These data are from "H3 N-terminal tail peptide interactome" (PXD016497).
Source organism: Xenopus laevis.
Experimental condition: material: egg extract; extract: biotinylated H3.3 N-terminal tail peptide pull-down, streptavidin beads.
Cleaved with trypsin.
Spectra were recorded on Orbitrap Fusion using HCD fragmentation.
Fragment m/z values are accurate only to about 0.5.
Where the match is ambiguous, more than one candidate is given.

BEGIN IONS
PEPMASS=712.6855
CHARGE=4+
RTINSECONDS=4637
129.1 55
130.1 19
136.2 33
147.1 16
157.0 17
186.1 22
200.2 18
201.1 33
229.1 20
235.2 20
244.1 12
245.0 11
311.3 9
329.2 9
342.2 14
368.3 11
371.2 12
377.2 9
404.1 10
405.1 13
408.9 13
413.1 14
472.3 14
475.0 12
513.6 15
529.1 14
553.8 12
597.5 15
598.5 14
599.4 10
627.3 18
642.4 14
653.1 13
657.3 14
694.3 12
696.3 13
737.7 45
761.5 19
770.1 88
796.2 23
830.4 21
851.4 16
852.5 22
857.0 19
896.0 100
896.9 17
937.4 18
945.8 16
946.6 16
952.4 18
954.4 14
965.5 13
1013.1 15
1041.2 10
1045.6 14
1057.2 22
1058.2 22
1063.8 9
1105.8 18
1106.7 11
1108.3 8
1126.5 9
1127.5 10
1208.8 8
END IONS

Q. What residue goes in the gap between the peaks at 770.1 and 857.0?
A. The distance between the peaks is 86.9, which fits the residue mass of serine (S), 87.0.

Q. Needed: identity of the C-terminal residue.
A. Arginine, symbol R.

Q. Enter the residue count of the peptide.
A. It contains 27 residues.

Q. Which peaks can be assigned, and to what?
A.
737.7 y21^3+
770.1 y7
796.2 y15^2+
857.0 y8
896.0 y17^2+
1041.2 b10-NH3
1057.2 y20^2+
1105.8 y21^2+
1208.8 y23-H2O^2+

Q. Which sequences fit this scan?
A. DILAKPPPLLPTPGRTPLLSLGKPSLR (0.99)

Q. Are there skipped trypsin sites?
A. 1 found, after R15.

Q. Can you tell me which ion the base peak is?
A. m/z 896.0, ion y17^2+, the last 17 residues (PTPGRTPLLSLGKPSLR), charge 2+.